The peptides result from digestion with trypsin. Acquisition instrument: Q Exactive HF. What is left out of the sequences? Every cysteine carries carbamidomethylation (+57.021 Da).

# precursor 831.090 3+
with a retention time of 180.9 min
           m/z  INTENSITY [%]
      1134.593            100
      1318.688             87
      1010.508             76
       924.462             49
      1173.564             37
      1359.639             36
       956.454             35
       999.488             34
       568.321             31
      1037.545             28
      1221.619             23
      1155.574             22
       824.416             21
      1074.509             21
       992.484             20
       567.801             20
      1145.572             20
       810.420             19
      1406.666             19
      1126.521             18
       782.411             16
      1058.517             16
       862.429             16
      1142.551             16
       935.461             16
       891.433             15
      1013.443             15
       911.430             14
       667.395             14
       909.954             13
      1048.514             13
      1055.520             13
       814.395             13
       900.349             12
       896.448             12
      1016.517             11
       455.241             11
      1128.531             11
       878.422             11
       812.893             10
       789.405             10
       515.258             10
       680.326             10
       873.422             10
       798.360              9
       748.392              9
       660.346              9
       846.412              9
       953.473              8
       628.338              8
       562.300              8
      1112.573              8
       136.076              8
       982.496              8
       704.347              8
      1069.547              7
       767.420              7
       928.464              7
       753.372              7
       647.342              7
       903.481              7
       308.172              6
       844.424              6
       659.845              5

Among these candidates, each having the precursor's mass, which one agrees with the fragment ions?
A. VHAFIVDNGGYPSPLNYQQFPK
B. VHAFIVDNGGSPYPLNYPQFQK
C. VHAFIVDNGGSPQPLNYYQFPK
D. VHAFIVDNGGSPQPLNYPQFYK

A, that is, VHAFIVDNGGYPSPLNYQQFPK.

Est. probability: 0.99
Annotated peaks: 136.076 is imm. Y, 308.172 is b3, 455.241 is b4, 567.801 is y9++, 568.321 is b5, 647.342 is y5, 659.845 is y11++, 667.395 is b6, 782.411 is b7, 789.405 is y14-H2O++, 810.420 is y6, 846.412 is y15-H2O++, 896.448 is b8, 924.462 is y7, 935.461 is b9-H2O, 953.473 is b9, 992.484 is b10-H2O, 1010.508 is b10, 1037.545 is y8, 1134.593 is y9, 1145.572 is a11, 1155.574 is b11-H2O, 1173.564 is b11, 1221.619 is y10, 1318.688 is y11